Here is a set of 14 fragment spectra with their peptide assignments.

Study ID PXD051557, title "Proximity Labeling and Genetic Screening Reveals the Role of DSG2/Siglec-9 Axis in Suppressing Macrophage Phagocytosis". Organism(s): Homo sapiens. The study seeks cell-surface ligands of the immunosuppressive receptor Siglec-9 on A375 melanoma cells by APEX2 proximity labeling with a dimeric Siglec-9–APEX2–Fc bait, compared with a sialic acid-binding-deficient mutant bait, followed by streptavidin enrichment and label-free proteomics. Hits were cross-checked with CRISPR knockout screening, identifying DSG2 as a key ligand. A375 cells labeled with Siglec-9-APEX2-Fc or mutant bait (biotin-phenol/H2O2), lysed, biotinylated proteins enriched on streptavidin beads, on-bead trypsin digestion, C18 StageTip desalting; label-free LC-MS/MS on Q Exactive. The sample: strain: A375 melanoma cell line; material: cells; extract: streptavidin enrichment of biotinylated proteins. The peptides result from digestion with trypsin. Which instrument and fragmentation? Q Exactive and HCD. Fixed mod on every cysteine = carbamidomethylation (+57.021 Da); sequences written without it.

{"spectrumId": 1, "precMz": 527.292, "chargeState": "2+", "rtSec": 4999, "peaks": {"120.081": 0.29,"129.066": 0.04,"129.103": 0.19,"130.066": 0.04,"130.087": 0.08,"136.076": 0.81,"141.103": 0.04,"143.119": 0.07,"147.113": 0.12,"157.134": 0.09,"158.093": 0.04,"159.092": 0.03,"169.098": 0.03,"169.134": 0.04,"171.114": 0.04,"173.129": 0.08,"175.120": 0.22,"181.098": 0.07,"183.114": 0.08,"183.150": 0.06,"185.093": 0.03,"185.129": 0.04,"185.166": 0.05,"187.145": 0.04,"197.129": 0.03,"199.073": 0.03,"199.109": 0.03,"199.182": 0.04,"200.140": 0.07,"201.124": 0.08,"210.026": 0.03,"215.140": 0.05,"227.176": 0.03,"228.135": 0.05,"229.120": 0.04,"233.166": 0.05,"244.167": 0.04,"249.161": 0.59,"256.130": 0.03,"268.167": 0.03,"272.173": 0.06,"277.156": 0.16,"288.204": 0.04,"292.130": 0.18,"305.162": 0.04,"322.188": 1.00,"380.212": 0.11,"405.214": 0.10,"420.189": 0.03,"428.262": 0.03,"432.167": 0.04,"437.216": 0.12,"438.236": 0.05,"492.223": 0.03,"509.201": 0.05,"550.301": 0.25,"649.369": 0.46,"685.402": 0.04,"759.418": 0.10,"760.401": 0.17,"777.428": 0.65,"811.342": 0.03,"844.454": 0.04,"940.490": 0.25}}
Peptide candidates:
1) IYQVLDFR (prob. 99%)
Modifications: none
Molecular formula: C50H76N12O13
Share of listed intensity explained: 74%
Cleavages seen: 7 of 7
Protein's organism: Homo sapiens
Interpreted peaks:
322.188	y2
136.076	immonium Y
777.428	y6
249.161	a2
649.369	y5
120.081	immonium F
550.301	y4
940.490	y7
175.120	y1
292.130	int(YQ)
760.401	y6-17
277.156	b2
437.216	y3
380.212	y6-18^2
405.214	b3
759.418	y6-18
201.124	int(LD-28)
200.140	int(QV-28)
228.135	int(QV)
229.120	int(LD)
305.162	y2-17
158.093	y1-17
420.189	y3-17

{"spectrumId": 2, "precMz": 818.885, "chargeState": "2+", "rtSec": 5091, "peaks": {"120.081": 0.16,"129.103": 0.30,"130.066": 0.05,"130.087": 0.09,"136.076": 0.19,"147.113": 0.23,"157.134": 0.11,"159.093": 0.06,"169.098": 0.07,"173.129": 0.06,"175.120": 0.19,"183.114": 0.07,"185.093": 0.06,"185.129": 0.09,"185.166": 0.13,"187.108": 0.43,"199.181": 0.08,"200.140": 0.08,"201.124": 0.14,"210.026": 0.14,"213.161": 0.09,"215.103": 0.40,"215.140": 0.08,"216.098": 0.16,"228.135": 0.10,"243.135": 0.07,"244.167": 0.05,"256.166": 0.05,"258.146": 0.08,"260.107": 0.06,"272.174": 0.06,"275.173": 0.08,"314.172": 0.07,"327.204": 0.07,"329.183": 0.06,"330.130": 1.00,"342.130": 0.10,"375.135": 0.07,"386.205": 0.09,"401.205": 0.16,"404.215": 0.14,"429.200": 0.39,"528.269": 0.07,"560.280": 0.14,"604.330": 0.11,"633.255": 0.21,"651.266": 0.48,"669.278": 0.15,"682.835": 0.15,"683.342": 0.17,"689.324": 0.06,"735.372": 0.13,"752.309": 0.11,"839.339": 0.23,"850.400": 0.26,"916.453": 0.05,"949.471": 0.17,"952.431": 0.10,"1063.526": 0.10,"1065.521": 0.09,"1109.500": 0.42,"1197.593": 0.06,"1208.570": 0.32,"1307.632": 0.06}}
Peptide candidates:
1) DVDVVCVDMSIEQK (prob. 99%)
Modifications: only the fixed ones
Molecular formula: C67H113N17O26S2
Share of listed intensity explained: 57%
Cleavages seen: 11 of 13
Protein's organism: Homo sapiens
Interpreted peaks:
330.130	b3
187.108	a2
1109.500	y9
215.103	b2
429.200	b4
1208.570	y10
129.103	y1-18
850.400	y7
147.113	y1
949.471	y8
401.205	a4
201.124	int(SI)
404.215	y3
735.372	y6
604.330	y5
130.087	y1-17
386.205	y3-18
258.146	y2-17
215.140	int(IE-28)
275.173	y2
528.269	b5
314.172	int(VDV)
375.135	int(CVD)
183.114	int(SI-18)
243.135	int(IE)
260.107	int(VC)
1307.632	y11
173.129	int(SI-28)

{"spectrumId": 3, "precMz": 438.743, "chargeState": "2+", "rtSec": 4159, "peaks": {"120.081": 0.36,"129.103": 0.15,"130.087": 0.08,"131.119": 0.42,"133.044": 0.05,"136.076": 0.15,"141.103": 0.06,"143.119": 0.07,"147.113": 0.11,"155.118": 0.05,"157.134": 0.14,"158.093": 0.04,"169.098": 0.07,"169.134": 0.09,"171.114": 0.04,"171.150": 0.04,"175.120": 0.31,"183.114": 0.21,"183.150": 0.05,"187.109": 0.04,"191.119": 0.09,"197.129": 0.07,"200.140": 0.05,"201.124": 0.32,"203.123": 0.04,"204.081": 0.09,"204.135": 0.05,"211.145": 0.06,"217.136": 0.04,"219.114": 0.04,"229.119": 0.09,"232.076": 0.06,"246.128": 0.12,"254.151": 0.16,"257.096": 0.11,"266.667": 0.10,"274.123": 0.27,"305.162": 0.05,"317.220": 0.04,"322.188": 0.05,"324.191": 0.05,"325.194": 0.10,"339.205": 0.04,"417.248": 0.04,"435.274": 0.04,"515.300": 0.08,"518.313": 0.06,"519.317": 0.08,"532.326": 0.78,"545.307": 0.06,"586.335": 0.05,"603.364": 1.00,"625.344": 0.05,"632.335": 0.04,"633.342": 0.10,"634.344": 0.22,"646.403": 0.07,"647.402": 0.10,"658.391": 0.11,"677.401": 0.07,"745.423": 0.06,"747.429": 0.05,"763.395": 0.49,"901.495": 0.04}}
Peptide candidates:
1) LCAPLFR (prob. 99%)
Modifications: only the fixed ones
Molecular formula: C40H65N11O9S
Share of listed intensity explained: 51%
Cleavages seen: 6 of 6
Protein's organism: Homo sapiens
Interpreted peaks:
603.364	y5
532.326	y4
763.395	y6
120.081	immonium F
175.120	y1
274.123	b2
246.128	a2
266.667	y4^2
204.081	int(CA-28)
515.300	y4-17
169.098	int(AP)
232.076	int(CA)
141.103	int(AP-28)
211.145	int(PL)
586.335	y5-17
305.162	y2-17
133.044	immonium C(cam)
322.188	y2
183.150	int(PL-28)
435.274	y3
158.093	y1-17

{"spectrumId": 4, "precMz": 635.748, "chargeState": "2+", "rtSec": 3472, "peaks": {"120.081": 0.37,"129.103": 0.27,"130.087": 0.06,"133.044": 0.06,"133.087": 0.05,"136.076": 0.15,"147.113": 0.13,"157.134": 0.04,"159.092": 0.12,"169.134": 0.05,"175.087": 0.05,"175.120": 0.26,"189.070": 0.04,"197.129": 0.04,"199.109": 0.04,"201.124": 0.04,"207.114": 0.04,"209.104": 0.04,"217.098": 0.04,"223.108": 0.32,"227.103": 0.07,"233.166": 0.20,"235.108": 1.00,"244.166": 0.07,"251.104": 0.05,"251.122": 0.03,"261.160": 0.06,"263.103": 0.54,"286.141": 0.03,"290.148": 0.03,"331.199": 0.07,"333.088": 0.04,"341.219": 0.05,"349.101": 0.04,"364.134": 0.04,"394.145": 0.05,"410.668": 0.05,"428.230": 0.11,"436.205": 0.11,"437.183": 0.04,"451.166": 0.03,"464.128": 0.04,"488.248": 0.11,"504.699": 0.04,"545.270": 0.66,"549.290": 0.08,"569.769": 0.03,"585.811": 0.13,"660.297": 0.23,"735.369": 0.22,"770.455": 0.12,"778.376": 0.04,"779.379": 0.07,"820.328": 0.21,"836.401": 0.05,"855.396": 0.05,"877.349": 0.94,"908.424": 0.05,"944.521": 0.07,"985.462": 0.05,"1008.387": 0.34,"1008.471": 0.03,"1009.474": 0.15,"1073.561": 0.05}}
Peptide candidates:
1) DFMGCDGPTDR (prob. 99%)
Modifications: only the fixed ones
Molecular formula: C50H75N15O20S2
Share of listed intensity explained: 59%
Cleavages seen: 8 of 10
Protein's organism: Homo sapiens
Interpreted peaks:
235.108	a2
877.349	y8
545.270	y5
263.103	b2
120.081	immonium F
1008.387	y9
175.120	y1
660.297	y6
820.328	y7
488.248	y4
133.044	immonium C(cam)
410.668	y7^2
394.145	b3
464.128	int(MGCD)
349.101	int(MGC)
504.699	y9^2
199.109	int(PT)
333.088	int(GCD)
189.070	int(MG)
451.166	b4
290.148	y2

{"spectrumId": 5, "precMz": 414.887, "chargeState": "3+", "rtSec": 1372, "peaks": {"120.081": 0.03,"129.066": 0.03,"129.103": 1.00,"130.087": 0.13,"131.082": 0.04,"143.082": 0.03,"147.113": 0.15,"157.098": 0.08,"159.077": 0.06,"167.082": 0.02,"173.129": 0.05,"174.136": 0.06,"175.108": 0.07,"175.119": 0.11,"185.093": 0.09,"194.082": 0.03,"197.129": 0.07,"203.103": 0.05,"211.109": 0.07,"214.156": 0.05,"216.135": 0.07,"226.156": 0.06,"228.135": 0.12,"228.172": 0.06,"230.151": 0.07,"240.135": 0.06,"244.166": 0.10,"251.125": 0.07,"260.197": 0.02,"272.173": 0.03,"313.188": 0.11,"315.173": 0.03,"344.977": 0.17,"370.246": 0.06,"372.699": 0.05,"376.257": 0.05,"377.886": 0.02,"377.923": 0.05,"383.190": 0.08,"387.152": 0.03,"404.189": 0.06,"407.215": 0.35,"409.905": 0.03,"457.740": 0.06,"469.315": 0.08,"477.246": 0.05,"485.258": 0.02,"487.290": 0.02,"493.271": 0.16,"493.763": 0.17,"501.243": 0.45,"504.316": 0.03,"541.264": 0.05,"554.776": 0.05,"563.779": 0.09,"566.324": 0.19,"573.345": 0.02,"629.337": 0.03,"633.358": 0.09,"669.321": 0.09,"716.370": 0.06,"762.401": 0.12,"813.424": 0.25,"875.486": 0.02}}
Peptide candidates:
1) VQTTPSKPGGDR (prob. 99%)
Modifications: none
Molecular formula: C51H87N17O19
Share of listed intensity explained: 30%
Cleavages seen: 8 of 11
Protein's organism: Homo sapiens
Interpreted peaks:
501.243	y5
407.215	y8^2
813.424	y8
228.135	b2
175.119	y1
313.188	int(PSK)
563.779	y11-17^2
251.125	y5^2
211.109	b2-17
404.189	y4
716.370	y7
457.740	y9^2
629.337	y6
315.173	y6^2

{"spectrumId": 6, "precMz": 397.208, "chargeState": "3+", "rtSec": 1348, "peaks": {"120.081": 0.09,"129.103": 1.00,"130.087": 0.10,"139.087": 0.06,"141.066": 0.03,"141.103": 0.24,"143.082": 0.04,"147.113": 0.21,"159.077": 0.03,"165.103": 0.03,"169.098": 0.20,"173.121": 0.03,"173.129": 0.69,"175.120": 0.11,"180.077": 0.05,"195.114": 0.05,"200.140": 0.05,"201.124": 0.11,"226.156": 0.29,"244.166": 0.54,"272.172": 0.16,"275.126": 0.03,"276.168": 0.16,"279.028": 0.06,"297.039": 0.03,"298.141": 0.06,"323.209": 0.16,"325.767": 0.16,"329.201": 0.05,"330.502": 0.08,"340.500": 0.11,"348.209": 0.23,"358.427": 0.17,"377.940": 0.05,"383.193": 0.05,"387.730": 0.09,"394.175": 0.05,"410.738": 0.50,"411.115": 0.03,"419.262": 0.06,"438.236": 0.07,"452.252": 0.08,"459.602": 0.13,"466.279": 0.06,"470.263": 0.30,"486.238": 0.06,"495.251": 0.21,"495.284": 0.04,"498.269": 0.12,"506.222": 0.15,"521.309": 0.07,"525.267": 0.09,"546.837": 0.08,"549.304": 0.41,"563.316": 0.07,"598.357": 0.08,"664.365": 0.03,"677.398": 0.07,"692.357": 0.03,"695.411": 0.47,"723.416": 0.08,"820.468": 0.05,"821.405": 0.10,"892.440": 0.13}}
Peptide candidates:
1) SLPAEEGSSGKK (prob. 99%)
Modifications: none
Molecular formula: C49H84N14O20
Share of listed intensity explained: 30%
Cleavages seen: 7 of 11
Protein's organism: Homo sapiens
Interpreted peaks:
129.103	y1-18
173.129	a2
495.251	y10^2
147.113	y1
892.440	y9
201.124	b2
821.405	y8
130.087	y1-17
330.502	y10^3
563.316	y6
419.262	y4
692.357	y7

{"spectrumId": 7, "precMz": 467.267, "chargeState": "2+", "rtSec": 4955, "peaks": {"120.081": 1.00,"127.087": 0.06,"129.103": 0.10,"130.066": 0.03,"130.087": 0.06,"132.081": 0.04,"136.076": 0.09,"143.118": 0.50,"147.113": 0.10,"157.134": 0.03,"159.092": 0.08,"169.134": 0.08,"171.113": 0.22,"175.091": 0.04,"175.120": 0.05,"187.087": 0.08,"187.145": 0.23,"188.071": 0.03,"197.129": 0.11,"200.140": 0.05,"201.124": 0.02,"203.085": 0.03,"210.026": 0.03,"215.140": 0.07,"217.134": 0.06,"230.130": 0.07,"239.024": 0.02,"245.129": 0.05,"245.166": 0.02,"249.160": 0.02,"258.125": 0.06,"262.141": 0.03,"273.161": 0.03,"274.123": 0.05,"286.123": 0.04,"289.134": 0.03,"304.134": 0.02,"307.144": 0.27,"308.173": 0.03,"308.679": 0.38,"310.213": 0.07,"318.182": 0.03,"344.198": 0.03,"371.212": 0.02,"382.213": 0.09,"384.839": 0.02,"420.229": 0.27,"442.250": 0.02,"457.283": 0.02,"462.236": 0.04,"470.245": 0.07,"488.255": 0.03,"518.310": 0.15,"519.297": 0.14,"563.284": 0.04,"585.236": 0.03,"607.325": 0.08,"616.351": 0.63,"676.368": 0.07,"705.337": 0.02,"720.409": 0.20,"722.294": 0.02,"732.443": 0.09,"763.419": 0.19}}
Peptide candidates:
1) GIFPVLCK (prob. 99%)
Modifications: only the fixed ones
Molecular formula: C44H72N10O10S
Share of listed intensity explained: 68%
Cleavages seen: 6 of 7
Protein's organism: Homo sapiens
Interpreted peaks:
120.081	immonium F
616.351	y5
143.118	a2
308.679	y5^2
307.144	y2
420.229	y3
171.113	b2
763.419	y6
519.297	y4
197.129	int(PV)
147.113	y1
129.103	y1-18
382.213	y6^2
169.134	int(PV-28)
310.213	int(PVL)
470.245	int(PVLC)
130.087	y1-17
217.134	int(FP-28)
245.129	int(FP)
274.123	int(LC)
318.182	b3
344.198	int(FPV)
289.134	y2-18
457.283	int(IFPV)

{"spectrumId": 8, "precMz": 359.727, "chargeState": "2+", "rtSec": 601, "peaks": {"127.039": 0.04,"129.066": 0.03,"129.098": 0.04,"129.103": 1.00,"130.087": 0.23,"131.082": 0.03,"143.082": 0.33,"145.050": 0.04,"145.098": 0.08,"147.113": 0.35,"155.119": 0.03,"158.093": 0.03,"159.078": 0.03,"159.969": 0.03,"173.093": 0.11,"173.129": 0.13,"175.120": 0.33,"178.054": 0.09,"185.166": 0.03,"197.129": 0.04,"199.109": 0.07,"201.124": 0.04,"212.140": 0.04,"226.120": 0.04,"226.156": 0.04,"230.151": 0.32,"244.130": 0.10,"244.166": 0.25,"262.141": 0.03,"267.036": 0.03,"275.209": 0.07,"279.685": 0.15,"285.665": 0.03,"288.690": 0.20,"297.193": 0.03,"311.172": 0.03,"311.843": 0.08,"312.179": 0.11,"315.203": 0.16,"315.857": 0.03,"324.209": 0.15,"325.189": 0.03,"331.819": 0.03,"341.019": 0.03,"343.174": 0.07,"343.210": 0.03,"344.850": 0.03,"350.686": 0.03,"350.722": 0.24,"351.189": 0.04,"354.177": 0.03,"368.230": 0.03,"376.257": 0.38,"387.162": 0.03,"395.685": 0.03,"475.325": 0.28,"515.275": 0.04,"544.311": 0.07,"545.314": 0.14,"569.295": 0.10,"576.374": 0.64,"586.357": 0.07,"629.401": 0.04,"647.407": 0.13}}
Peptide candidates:
1) AATVTKK (prob. 99%)
Modifications: none
Molecular formula: C31H59N9O10
Share of listed intensity explained: 69%
Cleavages seen: 6 of 6
Interpreted peaks:
129.103	y1-18
576.374	y5
376.257	y3
147.113	y1
143.082	b2
230.151	int(TK)
475.325	y4
350.722	precursor-18^2
130.087	y1-17
288.690	y5^2
315.203	y6-18^2
279.685	y5-18^2
324.209	y6^2
647.407	y6
173.129	int(TV-28)
173.093	int(AT)
244.130	b3
145.098	int(AT-28)
275.209	y2
212.140	int(TK-18)
201.124	int(TV)
629.401	y6-18
226.120	b3-18
325.189	b4-18

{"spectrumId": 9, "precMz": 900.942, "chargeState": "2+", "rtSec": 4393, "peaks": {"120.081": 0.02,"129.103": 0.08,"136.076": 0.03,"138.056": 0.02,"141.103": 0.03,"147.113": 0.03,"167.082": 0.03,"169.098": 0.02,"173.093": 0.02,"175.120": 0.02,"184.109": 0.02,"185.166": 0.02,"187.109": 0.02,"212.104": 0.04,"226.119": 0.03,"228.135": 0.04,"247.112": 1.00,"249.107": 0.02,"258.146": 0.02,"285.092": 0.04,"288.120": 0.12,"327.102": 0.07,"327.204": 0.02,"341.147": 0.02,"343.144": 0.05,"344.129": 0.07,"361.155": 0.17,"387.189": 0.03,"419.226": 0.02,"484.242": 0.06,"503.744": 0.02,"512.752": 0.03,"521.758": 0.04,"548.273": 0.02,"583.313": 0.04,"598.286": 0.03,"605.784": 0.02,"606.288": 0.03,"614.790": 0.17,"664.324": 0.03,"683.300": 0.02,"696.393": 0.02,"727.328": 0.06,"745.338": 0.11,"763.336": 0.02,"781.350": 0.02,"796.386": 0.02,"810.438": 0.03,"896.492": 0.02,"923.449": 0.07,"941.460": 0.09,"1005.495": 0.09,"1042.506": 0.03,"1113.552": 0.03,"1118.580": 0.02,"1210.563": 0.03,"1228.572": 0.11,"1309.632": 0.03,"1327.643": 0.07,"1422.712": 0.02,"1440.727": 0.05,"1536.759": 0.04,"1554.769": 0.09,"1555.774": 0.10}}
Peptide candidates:
1) APQQEELPLSSDMVEK (prob. 90%)
Modifications: none
Molecular formula: C76H125N19O29S
Share of listed intensity explained: 9%
Cleavages seen: 4 of 15
Protein's organism: Homo sapiens
Interpreted peaks:
1005.495	y9
129.103	y1-18
147.113	y1
141.103	a2
169.098	b2
1118.580	y10
796.386	b7
683.300	b6
258.146	y2-18

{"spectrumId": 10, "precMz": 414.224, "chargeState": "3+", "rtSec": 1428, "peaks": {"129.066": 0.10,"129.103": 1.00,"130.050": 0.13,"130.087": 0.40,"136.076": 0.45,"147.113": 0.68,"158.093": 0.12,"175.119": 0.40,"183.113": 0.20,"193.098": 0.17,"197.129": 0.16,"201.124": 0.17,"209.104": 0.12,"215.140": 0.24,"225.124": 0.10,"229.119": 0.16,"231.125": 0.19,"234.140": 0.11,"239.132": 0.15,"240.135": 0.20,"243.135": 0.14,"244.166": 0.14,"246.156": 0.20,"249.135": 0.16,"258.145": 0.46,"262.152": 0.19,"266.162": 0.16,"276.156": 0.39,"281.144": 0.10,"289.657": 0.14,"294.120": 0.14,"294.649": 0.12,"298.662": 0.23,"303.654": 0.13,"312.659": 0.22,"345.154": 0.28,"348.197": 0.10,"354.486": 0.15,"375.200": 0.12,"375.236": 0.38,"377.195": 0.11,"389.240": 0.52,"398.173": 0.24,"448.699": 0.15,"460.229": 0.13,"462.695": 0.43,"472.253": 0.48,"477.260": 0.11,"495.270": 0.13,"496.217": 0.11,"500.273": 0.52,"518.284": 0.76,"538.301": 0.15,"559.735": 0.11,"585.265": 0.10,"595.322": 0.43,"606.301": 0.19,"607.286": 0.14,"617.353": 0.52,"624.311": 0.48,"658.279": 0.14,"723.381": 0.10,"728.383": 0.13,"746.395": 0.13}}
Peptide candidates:
1) KHAGTEVELEK (prob. 99%)
Modifications: none
Molecular formula: C53H89N15O19
Share of listed intensity explained: 56%
Cleavages seen: 7 of 10
Protein's organism: Homo sapiens
Interpreted peaks:
129.103	y1-18
518.284	y4
147.113	y1
617.353	y5
500.273	y4-18
389.240	y3
624.311	b6
258.145	y2-18
130.087	y1-17
276.156	y2
215.140	int(EL-28)
312.659	b6^2
606.301	b6-18
201.124	int(EV-28)
249.135	b2-17
229.119	int(EV)
266.162	b2
239.132	b5-18^2
243.135	int(EL)
607.286	b6-17
728.383	y6-18
495.270	b5
746.395	y6
303.654	b6-18^2
209.104	int(HA)
377.195	b4-17
477.260	b5-18
129.066	int(AG)
225.124	int(EL-18)
723.381	b7

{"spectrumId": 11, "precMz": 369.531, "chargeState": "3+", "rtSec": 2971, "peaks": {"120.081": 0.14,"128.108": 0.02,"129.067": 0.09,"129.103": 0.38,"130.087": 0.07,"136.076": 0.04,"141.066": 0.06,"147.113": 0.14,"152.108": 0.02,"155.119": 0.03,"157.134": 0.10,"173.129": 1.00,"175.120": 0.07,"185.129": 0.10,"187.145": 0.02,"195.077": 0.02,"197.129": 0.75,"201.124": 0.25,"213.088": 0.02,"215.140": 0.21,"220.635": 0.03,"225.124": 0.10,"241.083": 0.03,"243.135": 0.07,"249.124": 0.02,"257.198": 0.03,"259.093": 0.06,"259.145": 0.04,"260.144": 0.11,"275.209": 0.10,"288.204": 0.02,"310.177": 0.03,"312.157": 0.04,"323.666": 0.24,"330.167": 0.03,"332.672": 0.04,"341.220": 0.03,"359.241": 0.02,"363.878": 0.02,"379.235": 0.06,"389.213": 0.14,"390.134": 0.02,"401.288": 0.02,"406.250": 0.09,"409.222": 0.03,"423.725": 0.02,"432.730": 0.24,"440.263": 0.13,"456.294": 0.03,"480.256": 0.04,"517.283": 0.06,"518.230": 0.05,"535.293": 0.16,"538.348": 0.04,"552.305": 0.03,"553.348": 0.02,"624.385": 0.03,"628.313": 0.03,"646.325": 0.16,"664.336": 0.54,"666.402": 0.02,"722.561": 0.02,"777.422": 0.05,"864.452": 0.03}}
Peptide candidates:
1) EEILSEMKK (prob. 90%)
Modifications: none
Molecular formula: C47H83N11O17S
Share of listed intensity explained: 18%
Cleavages seen: 5 of 8
Protein's organism: Homo sapiens
Interpreted peaks:
129.103	y1-18
535.293	y4
147.113	y1
275.209	y2
406.250	y3
130.087	y1-17
259.093	b2
517.283	y4-18
259.145	y4-18^2
241.083	b2-18
257.198	y2-18

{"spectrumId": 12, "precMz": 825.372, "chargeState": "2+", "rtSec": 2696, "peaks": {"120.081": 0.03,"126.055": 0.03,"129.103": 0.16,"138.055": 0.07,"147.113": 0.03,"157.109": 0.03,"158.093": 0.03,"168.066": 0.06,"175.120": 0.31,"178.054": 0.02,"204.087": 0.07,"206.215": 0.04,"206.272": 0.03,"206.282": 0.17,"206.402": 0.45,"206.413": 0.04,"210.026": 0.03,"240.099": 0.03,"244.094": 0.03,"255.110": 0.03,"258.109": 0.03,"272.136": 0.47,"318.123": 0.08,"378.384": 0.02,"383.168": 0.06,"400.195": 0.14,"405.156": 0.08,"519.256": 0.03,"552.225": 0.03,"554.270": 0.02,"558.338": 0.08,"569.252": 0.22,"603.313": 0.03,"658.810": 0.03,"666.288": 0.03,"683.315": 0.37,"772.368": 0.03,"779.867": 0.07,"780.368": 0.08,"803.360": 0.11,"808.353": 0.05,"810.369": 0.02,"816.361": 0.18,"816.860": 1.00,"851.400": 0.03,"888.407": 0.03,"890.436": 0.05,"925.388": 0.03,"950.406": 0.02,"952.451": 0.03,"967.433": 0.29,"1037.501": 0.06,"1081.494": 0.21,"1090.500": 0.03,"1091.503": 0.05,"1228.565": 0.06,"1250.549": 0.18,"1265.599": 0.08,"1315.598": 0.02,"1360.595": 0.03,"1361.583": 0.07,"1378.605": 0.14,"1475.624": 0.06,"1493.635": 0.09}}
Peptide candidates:
1) RDQPGEPATEFSCR (prob. 99%)
Modifications: only the fixed ones
Molecular formula: C67H104N22O25S
Share of listed intensity explained: 68%
Cleavages seen: 12 of 13
Protein's organism: Homo sapiens
Interpreted peaks:
816.860	precursor-17^2
272.136	b2
683.315	b6
175.120	y1
967.433	y8
569.252	y4
1081.494	b10
1250.549	y11
816.361	precursor-18^2
1378.605	y12
400.195	b3
1493.635	y13
405.156	y3-17
780.368	b7
318.123	y2-17
1361.583	y12-17
1228.565	b11
383.168	b3-17
1475.624	b13
120.081	immonium F
244.094	int(DQ)
851.400	b8
666.288	b6-17
157.109	y1-18
552.225	y4-17
952.451	b9
158.093	y1-17
255.110	b2-17
1360.595	y12-18
1315.598	b12
554.270	b5
950.406	y8-17

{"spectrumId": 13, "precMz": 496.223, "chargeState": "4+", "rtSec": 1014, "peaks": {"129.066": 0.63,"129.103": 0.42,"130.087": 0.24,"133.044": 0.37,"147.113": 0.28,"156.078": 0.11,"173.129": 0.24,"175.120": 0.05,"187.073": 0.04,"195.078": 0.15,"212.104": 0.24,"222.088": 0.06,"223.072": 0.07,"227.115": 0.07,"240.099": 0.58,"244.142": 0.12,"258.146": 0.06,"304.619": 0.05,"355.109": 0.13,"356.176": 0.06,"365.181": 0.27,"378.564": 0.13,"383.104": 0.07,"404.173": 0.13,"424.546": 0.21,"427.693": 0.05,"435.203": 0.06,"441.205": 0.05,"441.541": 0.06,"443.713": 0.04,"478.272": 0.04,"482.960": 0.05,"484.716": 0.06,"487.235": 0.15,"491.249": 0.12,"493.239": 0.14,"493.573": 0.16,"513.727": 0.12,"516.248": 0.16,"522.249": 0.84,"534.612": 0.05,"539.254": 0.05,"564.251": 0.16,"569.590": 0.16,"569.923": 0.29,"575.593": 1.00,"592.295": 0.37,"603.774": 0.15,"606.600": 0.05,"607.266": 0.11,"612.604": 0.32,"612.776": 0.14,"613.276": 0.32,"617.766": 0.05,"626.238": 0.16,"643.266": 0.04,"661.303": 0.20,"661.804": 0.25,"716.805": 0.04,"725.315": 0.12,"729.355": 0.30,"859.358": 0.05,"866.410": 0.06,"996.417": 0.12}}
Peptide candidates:
1) EQCSRPPTCHHTSQEK (prob. 99%)
Modifications: only the fixed ones
Molecular formula: C78H124N28O29S2
Share of listed intensity explained: 58%
Cleavages seen: 12 of 15
Protein's organism: Homo sapiens
Interpreted peaks:
575.593	y14^3
522.249	y13^3
240.099	b2-18
129.103	y1-18
133.044	immonium C(cam)
592.295	y5
729.355	y6
147.113	y1
365.181	y6^2
661.804	y11^2 13C
130.087	y1-17
661.303	y11^2
564.251	y9^2
493.573	y12^3 13C
603.774	y10-18^2
612.776	y10^2
493.239	y12^3
404.173	int(CSR)
244.142	int(SR)
513.727	y8^2
491.249	y4
441.541	y11^3 13C
356.176	y6-18^2
866.410	y7
258.146	y2-18
441.205	y11^3
643.266	b5-18

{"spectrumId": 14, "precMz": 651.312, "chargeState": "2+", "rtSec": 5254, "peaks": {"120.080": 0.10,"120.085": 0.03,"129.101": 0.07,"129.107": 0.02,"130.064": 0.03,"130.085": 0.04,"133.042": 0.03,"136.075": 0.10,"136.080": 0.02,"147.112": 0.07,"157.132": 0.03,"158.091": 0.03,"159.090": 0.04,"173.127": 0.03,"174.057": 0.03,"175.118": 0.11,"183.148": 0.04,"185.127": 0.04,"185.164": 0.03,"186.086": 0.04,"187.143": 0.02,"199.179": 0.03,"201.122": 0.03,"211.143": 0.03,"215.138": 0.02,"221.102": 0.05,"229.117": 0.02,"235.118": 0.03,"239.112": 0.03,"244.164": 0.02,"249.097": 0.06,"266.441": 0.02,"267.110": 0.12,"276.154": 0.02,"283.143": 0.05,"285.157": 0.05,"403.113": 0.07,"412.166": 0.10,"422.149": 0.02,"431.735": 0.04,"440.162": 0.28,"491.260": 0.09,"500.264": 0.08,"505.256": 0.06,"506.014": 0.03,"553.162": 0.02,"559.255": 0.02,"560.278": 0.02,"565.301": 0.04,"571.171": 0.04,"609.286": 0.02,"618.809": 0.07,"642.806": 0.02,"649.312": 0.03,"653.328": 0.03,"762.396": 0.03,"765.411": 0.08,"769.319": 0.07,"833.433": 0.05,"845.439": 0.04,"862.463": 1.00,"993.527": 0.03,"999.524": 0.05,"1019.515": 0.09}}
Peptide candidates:
1) [Acetyl]-MEHPLFGCLR (prob. 99%)
Modifications: acetylation on the N-terminus
Molecular formula: C57H88N16O15S2
Share of listed intensity explained: 59%
Cleavages seen: 6 of 9
Protein's organism: Homo sapiens
Interpreted peaks:
862.463	y7
440.162	b3
267.110	int(EH)
175.118	y1
412.166	a3
120.080	immonium F
765.411	y6
500.264	y8^2
505.256	y4
249.097	int(EH-18)
999.524	y8
431.735	y7^2
183.148	int(PL-28)
845.439	y7-17
133.042	immonium C(cam)
211.143	int(PL)
239.112	int(EH-28)
158.091	y1-17
235.118	int(HP)
174.057	b1
422.149	b3-18